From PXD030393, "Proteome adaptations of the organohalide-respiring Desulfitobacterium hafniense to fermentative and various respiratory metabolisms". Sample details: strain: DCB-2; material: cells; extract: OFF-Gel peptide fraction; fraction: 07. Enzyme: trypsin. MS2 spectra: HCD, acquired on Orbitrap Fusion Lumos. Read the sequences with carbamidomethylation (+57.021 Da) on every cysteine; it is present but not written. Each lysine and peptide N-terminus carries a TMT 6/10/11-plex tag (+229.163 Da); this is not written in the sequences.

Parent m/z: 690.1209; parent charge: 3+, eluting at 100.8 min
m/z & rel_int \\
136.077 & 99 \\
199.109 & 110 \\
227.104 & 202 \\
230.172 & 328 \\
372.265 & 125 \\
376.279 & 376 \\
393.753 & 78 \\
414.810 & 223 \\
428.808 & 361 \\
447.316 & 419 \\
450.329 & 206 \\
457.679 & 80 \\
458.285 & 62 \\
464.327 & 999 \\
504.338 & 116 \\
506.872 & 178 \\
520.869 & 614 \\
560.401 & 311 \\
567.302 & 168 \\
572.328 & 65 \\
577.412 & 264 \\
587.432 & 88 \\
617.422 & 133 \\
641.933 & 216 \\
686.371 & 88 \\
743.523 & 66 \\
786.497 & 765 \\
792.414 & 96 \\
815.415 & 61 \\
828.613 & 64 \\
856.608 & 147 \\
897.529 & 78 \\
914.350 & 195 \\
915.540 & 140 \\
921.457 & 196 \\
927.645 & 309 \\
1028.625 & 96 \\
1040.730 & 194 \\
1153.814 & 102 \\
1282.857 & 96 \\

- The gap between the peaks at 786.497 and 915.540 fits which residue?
  They sit 129.043 apart, and that matches glutamate (E) (residue mass 129.043).

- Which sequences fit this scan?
  KVGLAILEPEIAK
Conf.: 0.99

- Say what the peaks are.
  internal EP-28: 199.109
internal EP: 227.104
whole tag: 230.172
b3(2+): 372.265
y1: 376.279
y5(2+): 393.753
b4(2+): 428.808
y2: 447.316
b5(2+): 464.327
b6(2+): 520.869
y3: 560.401
b7(2+): 577.412
b1: 587.432
b8(2+): 641.933
b3: 743.523
y5: 786.497
a4: 828.613
b4: 856.608
y6-18: 897.529
y6: 915.540
b5: 927.645
y7: 1028.625
b6: 1040.730
b7: 1153.814
b8: 1282.857

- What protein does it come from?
  Corrinoid protein DSY3155 (DSY3155, Q24SP8), residues 72 to 84.

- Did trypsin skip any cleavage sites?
  Missed after K1; count 1.

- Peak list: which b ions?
  b1, b3, b4, b5, b6, b7 and b8.

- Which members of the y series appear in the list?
  y1, y2, y3, y5, y6 and y7.